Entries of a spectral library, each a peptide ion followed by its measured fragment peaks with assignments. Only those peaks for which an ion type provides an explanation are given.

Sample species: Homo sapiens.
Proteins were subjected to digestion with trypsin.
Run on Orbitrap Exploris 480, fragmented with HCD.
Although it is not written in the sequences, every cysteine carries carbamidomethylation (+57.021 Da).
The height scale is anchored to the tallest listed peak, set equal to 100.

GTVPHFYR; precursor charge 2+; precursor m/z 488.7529
[110.071, 17] (H immonium)
[120.081, 12] (F immonium)
[136.076, 100] (Y immonium)
[175.119, 7] (y(1))
[240.135, 8] (b(3)-H2O)
[311.659, 11] (y(4)++)
[360.186, 25] (y(5)++)
[485.254, 9] (y(3))
[622.313, 7] (y(4))
[719.364, 44] (y(5))
P(correct): 0.98